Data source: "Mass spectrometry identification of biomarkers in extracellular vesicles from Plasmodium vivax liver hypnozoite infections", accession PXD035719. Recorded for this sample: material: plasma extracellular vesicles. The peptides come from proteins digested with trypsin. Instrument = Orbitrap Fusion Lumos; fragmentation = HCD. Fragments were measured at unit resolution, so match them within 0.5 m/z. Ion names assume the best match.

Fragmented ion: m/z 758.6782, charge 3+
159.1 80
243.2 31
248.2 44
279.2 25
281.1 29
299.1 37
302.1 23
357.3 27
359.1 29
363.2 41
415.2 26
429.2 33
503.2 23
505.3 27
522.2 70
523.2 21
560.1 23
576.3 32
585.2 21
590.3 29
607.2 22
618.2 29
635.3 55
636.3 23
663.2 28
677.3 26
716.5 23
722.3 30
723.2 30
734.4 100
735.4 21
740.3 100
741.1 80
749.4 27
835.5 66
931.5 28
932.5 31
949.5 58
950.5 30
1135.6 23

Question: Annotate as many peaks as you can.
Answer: y7 = 734.4; imm W = 159.1; b4 = 522.2; y8 = 835.5; y9 = 949.5; b5 = 635.3; y2 = 248.2; y3 = 363.2; y5 = 576.3; y9 M+1 = 950.5; b5-NH3 = 618.2; y9-H2O = 931.5; b10++ = 663.2; b4-NH3 = 505.3; y6 = 677.3; b2 = 279.2; b5 M+1 = 636.3; y10 = 1135.6; b4 M+1 = 523.2; y7 M+1 = 735.4

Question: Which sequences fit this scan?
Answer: {"YDNEIIEFDWNTGTNVDTK": "confident, 99%"}

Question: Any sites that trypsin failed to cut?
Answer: No, none.

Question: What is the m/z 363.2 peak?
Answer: The peak at m/z 363.2 is assigned to y3, which represents the last 3 residues (DTK), charge 1+.

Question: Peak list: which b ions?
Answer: b2, b4, b5 and b10.

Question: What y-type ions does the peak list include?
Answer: y2, y3, y5, y6, y7, y8, y9 and y10.